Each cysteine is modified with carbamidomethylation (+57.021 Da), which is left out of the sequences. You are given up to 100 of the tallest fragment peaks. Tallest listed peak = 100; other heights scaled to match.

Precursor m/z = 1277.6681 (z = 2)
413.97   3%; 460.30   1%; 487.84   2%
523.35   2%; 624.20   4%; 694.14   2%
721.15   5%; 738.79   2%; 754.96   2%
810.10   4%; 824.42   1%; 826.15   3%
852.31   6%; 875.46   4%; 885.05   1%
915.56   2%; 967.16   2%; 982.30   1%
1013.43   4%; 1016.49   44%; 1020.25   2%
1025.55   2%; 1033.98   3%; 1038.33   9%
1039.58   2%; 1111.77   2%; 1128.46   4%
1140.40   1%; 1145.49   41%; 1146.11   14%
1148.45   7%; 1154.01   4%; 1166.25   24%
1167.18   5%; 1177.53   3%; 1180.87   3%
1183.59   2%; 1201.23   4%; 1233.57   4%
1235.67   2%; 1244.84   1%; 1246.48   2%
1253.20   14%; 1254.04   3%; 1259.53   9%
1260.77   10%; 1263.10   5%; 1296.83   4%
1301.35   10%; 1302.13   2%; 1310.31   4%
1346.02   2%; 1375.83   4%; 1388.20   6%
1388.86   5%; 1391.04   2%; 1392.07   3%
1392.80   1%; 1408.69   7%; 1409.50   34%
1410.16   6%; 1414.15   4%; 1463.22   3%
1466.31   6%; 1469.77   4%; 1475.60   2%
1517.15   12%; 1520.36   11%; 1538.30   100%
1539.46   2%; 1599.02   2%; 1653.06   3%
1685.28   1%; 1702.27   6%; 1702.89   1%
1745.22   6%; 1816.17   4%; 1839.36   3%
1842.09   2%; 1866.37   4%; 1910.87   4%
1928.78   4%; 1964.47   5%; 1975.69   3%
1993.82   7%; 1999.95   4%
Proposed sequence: VLDGAVALLDAQSGVEPQTETVWR
Posterior probability: 0.99
Modified residues: none; Chemical formula: C112H180N30O38; Precursor error: +5.5 ppm; Backbone bonds with an ion: 11 of 23; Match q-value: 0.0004; Protein match: Elongation factor G (fusA, A0A2T5IP98); Taxon: Trichococcus patagoniensis; Neutral mass: 2553.322 Da; Order taken from the database: V1-V6, P17-E20, T21-R24
Ions assigned:
mz,ion
1016.49,y8
1145.49,y9
1409.50,b15
1166.25,b12
1253.20,b13
1520.36,b16-18
1301.35,y11
1038.33,b11
1148.45,b12-18
1993.82,b20
852.31,b9
721.15,b8-18
1167.18,b12 M+1
1910.87,y17-18
1999.95,y18
1128.46,y9-17
1928.78,y17
1310.31,b14
1975.69,b20-18
1254.04,b13 M+1
967.16,b10

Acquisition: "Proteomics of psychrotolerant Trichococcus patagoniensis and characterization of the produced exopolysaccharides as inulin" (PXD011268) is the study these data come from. Biological source: Trichococcus patagoniensis. Experimental condition: strain: DSM 18806T; material: cells; treatment: growth at 30 °C; extract: French press lysate, in-gel tryptic digest; fraction: gel slice b. Protein digestion was performed with trypsin. Tandem mass spectra were obtained on LTQ Orbitrap by means of CID fragmentation. Fragment tolerance: 0.5 m/z.